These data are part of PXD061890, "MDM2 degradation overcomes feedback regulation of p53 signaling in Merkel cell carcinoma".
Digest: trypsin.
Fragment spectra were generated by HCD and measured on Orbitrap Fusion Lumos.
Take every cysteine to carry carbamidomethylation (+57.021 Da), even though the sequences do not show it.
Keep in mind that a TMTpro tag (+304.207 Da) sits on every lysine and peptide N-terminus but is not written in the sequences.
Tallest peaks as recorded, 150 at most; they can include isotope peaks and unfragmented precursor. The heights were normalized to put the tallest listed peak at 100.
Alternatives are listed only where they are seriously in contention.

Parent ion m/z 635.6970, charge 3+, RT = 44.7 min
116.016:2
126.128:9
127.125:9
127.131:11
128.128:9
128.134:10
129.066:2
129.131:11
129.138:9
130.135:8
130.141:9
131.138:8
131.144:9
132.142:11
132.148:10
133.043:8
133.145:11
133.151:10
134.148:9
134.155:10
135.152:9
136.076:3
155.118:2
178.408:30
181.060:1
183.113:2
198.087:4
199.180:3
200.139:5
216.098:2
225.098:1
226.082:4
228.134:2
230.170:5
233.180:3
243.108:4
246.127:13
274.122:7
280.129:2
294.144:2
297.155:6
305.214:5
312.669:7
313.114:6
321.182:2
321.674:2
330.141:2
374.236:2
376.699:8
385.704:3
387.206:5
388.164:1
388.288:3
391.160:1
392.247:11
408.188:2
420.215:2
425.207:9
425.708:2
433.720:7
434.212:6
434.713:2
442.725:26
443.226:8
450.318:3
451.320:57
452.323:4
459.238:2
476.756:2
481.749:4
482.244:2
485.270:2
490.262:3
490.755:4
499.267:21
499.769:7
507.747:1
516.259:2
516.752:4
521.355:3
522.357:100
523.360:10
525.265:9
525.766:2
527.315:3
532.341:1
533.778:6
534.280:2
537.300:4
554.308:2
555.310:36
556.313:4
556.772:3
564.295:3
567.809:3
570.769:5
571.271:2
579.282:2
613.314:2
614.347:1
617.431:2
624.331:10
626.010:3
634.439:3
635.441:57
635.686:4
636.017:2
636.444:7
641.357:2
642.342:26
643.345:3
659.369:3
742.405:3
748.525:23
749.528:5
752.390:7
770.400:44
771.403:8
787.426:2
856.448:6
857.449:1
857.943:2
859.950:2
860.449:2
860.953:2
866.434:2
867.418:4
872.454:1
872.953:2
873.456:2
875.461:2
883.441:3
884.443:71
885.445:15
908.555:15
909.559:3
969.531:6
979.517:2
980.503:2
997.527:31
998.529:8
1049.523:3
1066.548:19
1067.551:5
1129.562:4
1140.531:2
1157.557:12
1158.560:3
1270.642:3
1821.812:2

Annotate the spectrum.
y1	451.32
y2	522.36
y4	748.53
y5	908.56
b1	392.25
b2	555.31
b3	642.34
b4	770.40
b5	884.44
b6	997.53
b7	1157.56
b8	1270.64
y3-18	617.43
b2-18	537.30
b3-18	624.33
b4-18	752.39
b5-18	866.43
b5-17	867.42
b6-18	979.52
b6-17	980.50
b7-17	1140.53
a2	527.32
a3	614.35
a4	742.41
a5	856.45
a6	969.53
a7	1129.56
int(SQ-18)	198.09
int(NL-28)	200.14
int(SQ)	216.10
int(NL)	228.13
int(QN)	243.11
int(LC-28)	246.13
int(LC)	274.12
int(SQN)	330.14
int(LCL)	387.21
int(NLC)	388.16
int(SQNL)	443.23
imm C(cam)	133.04
imm Y	136.08
whole tag	305.21
reporter ion	126.13
reporter ion	127.13
reporter ion	127.13
reporter ion	128.13
reporter ion	128.13
reporter ion	129.13
reporter ion	129.14
reporter ion	130.14
reporter ion	130.14
reporter ion	131.14
reporter ion	131.14
reporter ion	132.14
reporter ion	132.15
reporter ion	133.15
reporter ion	133.15
reporter ion	134.15
reporter ion	134.16
reporter ion	135.15
y1 13C	452.32
y2 13C	523.36
b2 13C	556.31
b3 13C	643.35
y4 13C	749.53
b4 13C	771.40
a5 13C	857.45
b5 13C	885.45
y5 13C	909.56
b6 13C	998.53
b7 13C	1158.56

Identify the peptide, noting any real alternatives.
SYSQNLCLLAK
Assignment confidence: very high, 99%

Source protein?
Histone acetyltransferase KAT5 (KAT5, Q92993), residues 311 to 321.

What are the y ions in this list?
y1, y2, y4 and y5.